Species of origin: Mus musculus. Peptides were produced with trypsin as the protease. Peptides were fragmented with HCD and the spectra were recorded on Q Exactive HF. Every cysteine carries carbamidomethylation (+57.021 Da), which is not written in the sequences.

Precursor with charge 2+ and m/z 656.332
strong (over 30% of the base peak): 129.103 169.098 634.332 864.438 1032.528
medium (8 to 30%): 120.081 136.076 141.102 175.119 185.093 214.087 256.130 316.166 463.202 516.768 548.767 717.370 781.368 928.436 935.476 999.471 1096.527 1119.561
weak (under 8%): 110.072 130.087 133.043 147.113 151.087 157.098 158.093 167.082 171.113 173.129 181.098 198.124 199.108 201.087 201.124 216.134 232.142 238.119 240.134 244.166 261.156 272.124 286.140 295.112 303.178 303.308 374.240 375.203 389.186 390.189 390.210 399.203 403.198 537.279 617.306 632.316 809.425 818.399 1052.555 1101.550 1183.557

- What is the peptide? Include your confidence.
  1. KSPAFM[Oxidation]PFSAGR: 99%

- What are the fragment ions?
  634.33  y_6
864.44  y_8-CH4SO
1032.53  y_10-CH4SO
717.37  y_7-CH4SO
316.17  internal PAF
1119.56  y_11-CH4SO
935.48  y_9-CH4SO
120.08  immonium F
463.20  internal PAFM[Oxidation]
928.44  y_8
781.37  y_7
548.77  y_10²⁺
175.12  y_1
516.77  y_10-CH4SO²⁺
256.13  internal SPA
1096.53  y_10
999.47  y_9
198.12  b_2-H2O
390.21  y_4
617.31  y_6-NH3
238.12  internal SPA-H2O
1183.56  y_11
403.20  internal SPAF
537.28  y_5
216.13  b_2
158.09  y_1-NH3
232.14  y_2
303.18  y_3
199.11  b_2-NH3

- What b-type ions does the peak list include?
  b2.